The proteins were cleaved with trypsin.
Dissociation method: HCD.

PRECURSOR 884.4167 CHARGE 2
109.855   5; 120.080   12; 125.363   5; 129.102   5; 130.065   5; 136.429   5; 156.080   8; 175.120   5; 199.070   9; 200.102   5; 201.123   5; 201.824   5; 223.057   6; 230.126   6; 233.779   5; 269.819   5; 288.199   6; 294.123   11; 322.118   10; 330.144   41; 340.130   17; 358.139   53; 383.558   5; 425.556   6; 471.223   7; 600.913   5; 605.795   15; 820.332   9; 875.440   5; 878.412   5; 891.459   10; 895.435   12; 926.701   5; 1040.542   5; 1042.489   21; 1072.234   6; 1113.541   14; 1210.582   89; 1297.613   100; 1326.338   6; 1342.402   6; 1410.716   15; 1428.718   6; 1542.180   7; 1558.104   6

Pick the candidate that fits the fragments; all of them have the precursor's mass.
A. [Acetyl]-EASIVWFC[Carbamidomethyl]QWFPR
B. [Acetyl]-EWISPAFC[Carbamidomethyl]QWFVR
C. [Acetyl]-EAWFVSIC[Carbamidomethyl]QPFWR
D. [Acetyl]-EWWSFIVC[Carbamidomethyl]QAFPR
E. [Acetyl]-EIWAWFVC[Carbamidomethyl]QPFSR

B, sequence [Acetyl]-EWISPAFC[Carbamidomethyl]QWFVR. Matched b and y ions per candidate: 2 for A, 9 for B, 2 for C, 3 for D and 3 for E.

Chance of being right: 99%
What each peak is: y(1) +R at 175.120 | y(6) at 895.435 | y(7) +F at 1042.489 | y(8) +A at 1113.541 | y(9) +P at 1210.582 | y(9)^2 at 605.795 | y(10) +S at 1297.613 | b(2) +[Acetyl]-EW at 358.139 | b(3) +I at 471.223 | b(2)-H2O at 340.130 | a(2) at 330.144 | internal-IS at 201.123 | imm(F) at 120.080